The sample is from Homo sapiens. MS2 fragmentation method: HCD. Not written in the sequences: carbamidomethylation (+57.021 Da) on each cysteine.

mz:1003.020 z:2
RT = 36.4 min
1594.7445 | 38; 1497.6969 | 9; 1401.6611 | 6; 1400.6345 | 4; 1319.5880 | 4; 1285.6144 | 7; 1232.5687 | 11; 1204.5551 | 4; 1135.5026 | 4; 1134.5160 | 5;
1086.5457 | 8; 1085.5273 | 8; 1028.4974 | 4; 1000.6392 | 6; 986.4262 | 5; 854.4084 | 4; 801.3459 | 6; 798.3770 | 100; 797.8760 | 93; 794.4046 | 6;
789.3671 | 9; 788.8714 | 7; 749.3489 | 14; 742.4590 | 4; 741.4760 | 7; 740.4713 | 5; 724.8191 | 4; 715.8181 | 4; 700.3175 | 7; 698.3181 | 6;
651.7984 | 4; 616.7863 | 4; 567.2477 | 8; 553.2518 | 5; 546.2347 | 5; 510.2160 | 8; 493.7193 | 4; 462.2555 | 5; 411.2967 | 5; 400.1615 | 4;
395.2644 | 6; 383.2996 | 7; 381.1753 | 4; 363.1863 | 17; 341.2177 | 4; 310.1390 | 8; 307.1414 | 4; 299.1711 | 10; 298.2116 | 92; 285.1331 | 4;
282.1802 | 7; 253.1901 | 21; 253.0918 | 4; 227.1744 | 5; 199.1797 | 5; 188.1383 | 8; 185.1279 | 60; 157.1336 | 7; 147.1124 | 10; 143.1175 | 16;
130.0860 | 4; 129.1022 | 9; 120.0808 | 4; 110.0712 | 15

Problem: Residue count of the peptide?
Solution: The peptide has 19 residues.

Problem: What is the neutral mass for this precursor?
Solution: A neutral mass of 2004.025 Da follows from (m/z − 1.00728) × 2.

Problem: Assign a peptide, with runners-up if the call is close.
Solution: LALLPPDAEGPHGQFVSEK
Probability: 0.99

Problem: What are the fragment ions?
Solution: 798.38 y15²⁺ M+1, 797.88 y15²⁺, 298.21 b3, 185.13 b2, 1594.74 y15, 363.19 y3, 110.07 immonium H, 749.35 y14²⁺, 147.11 y1, 129.10 y1-H2O, 1497.70 y14, 789.37 y15-NH3²⁺, 310.14 int. PPD, 510.22 int. PPDAE, 1085.53 y10, 383.30 a4, 157.13 a2, 1285.61 y12, 788.87 y15-H2O²⁺, 395.26 int. ALLP, 794.40 y7, 199.18 int. LL-CO, 411.30 b4, 462.26 y4, 227.17 int. LL, 130.09 y1-NH3, 1400.63 y13, 120.08 immonium F, 381.18 int. PPDA, 854.41 y16²⁺

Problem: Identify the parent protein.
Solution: Carbonyl reductase [NADPH] 1 (CBR1, P16152), residues 254 to 272.